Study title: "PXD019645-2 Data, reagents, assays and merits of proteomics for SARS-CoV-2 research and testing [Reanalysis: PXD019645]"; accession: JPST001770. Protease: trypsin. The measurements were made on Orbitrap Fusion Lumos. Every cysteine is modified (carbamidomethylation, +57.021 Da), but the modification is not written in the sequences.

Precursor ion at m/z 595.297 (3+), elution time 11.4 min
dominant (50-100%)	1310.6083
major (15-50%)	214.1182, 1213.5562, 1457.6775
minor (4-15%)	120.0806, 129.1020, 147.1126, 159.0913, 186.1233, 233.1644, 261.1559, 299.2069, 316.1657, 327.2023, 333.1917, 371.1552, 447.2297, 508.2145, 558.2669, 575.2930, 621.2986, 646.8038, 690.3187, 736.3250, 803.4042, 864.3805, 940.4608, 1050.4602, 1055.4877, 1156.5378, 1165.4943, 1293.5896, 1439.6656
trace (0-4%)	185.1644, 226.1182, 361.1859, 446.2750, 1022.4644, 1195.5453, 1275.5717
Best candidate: GGVLFPGTDHIDQWNK 99%
Modified residues: none
Calculated mass: 1782.8689 Da
Intensity explained: 81%
Backbone bonds with an ion: 13 of 15
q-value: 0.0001
Marked peaks: 1310.6083 is y11, 214.1182 is b3, 1457.6775 is y12, 1213.5562 is y10, 261.1559 is y2, 940.4608 is y7, 129.1020 is y1-H2O, 1293.5896 is y11-NH3, 690.3187 is y5, 120.0806 is Imm-F, 371.1552 is internal-PGTD, 508.2145 is internal-PGTDH, 575.2930 is y4, 646.8038 is y11-H2O^2+, 621.2986 is internal-PGTDHI, 1439.6656 is y12-H2O, 327.2023 is b4, 803.4042 is y6, 159.0913 is Imm-W, 1156.5378 is y9, 299.2069 is a4, 147.1126 is y1, 1055.4877 is y8, 447.2297 is y3, 186.1233 is a3, 558.2669 is y4-NH3, 1195.5453 is y10-H2O